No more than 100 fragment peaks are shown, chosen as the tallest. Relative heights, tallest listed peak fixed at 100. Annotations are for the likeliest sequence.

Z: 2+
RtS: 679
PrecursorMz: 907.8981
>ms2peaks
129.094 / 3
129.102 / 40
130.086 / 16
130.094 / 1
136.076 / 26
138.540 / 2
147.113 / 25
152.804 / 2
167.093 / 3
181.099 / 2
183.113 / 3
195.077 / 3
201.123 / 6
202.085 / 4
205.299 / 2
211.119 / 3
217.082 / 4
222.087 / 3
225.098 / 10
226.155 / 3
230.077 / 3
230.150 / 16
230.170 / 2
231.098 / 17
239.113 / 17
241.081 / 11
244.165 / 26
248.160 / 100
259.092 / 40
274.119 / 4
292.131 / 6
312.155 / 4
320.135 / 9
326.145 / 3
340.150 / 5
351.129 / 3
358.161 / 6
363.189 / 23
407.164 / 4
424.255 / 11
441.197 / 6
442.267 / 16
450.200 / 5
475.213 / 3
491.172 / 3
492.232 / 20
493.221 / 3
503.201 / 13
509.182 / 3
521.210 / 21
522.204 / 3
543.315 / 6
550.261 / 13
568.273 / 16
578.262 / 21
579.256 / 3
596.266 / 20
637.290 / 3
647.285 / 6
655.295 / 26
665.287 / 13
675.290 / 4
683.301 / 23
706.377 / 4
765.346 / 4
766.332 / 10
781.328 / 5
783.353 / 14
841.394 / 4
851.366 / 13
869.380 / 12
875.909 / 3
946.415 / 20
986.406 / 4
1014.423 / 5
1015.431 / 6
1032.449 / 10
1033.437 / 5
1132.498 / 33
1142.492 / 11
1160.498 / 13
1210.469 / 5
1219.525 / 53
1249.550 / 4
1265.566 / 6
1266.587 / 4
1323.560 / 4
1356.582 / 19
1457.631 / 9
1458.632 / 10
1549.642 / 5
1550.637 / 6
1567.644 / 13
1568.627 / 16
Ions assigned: 147.113 y1 +K, 248.160 y2 +T, 363.189 y3 +D, 492.232 y4 +E, 655.295 y5 +Y, 783.353 y6 +Q, 946.415 y7 +Y, 1132.498 y8 +W, 1219.525 y9 +S, 1356.582 y10 +H, 1457.631 y11 +T, 259.092 b2 +EE, 358.161 b3 +V, 596.266 b5 +TH, 683.301 b6 +S, 869.380 b7 +W, 1032.449 b8 +Y, 1160.498 b9 +Q, 1323.560 b10 +Y, 1567.644 b12 +ED, 129.102 y1-H2O, 130.086 y1-NH3, 230.150 y2-H2O, 637.290 y5-H2O, 765.346 y6-H2O, 766.332 y6-NH3, 241.081 b2-H2O, 340.150 b3-H2O, 441.197 b4-H2O, 578.262 b5-H2O, 665.287 b6-H2O, 851.366 b7-H2O, 1014.423 b8-H2O, 1142.492 b9-H2O, 1549.642 b12-H2O, 231.098 a2, 568.273 a5, 183.113 internal-VT-H2O, 201.123 internal-VT, 211.119 internal-TH-CO, 217.082 internal-DT, 225.098 internal-HS, 239.113 internal-TH, 274.119 internal-SW, 292.131 internal-YQ, 326.145 internal-THS, 136.076 Y immonium, 1015.431 b8-H2O+i, 1458.632 y11+i, 1550.637 b12-H2O+i
Best match: EEVTHSWYQYEDTK
Probability correct: 0.99
Next best: nothing close
Modified residues: none
Molecular formula: C81H111N19O29
Precursor error: +1.2 ppm

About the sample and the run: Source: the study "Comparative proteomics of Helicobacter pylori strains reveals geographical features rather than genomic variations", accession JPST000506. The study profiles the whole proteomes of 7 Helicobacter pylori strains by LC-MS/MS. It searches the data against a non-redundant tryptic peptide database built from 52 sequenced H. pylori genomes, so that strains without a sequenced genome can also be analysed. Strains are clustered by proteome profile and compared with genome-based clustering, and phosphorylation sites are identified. Conditions of this sample: organism: Helicobacter pylori. The protease here was trypsin.